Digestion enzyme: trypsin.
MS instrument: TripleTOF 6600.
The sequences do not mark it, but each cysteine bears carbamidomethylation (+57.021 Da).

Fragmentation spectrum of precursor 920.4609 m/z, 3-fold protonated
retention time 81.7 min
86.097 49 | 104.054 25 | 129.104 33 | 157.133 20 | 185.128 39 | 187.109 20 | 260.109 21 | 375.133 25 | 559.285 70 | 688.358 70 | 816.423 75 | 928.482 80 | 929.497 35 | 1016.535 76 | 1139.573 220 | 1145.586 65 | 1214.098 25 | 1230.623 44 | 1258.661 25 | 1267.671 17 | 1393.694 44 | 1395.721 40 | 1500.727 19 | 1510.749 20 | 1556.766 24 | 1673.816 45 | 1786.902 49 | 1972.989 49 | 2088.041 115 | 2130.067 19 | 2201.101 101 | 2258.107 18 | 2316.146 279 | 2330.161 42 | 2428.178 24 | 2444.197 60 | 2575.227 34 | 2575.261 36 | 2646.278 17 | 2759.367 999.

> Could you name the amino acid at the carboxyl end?
Lysine, symbol K.

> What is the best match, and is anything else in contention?
LAMQDIDSVIYDGAKPNPNVENVEK (firm)

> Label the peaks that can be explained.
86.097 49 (imm(L/I)) | 104.054 25 (imm(M)) | 129.104 33 (y1-H2O) | 157.133 20 (a2) | 185.128 39 (b2) | 187.109 20 (?) | 260.109 21 (internal MQ) | 375.133 25 (internal MQD) | 559.285 70 (?) | 688.358 70 (?) | 816.423 75 (?) | 928.482 80 (y8) | 929.497 35 (?) | 1016.535 76 (?) | 1139.573 220 (y10) | 1145.586 65 (?) | 1214.098 25 (y22-NH3++) | 1230.623 44 (?) | 1258.661 25 (?) | 1267.671 17 (y11) | 1393.694 44 (?) | 1395.721 40 (y13) | 1500.727 19 (?) | 1510.749 20 (y14) | 1556.766 24 (?) | 1673.816 45 (y15) | 1786.902 49 (y16) | 1972.989 49 (y18) | 2088.041 115 (y19) | 2130.067 19 (?) | 2201.101 101 (y20) | 2258.107 18 (?) | 2316.146 279 (y21) | 2330.161 42 (?) | 2428.178 24 (?) | 2444.197 60 (y22) | 2575.227 34 (y23) | 2575.261 36 (?) | 2646.278 17 (y24) | 2759.367 999 (precursor).
Another precursor seems to contribute: SVLEAENSAEREALLESLQEGQQVK/3 at m/z 919.80, with b2 (187.109) | y7 (816.423) | y9 (1016.535) | y10 (1145.586) | y11 (1258.661)